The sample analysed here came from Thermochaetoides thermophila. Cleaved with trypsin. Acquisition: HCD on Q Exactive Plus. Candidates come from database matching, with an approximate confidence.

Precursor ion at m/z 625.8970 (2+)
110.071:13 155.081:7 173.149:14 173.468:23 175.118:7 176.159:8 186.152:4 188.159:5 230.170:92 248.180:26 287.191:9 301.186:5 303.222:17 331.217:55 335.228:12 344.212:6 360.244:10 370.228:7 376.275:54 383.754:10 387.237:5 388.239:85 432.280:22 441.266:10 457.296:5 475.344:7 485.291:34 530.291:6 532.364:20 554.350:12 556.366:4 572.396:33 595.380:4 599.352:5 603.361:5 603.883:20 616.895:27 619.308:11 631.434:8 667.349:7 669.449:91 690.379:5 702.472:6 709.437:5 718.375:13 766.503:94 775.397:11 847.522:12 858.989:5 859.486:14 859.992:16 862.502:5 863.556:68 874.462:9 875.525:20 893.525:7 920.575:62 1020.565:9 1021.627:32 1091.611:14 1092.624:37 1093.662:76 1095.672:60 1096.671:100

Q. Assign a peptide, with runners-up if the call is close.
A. [TMT6plex]-TGPPPPVK[TMT6plex] - 0.99

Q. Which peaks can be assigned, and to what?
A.
  376.275 y1 +K[TMT6plex]
  475.344 y2 +V
  572.396 y3 +P
  669.449 y4 +P
  335.228 y4++
  766.503 y5 +P
  383.754 y5++
  863.556 y6 +P
  432.280 y6++
  920.575 y7 +G
  331.217 b1 +[TMT6plex]-T
  388.239 b2 +G
  485.291 b3 +P
  875.525 b7
  370.228 b2-H2O
  303.222 a1
  360.244 a2
  457.296 a3
  847.522 a7
  616.895 parent-H2O++
  155.081 int GP
  230.170 tag ion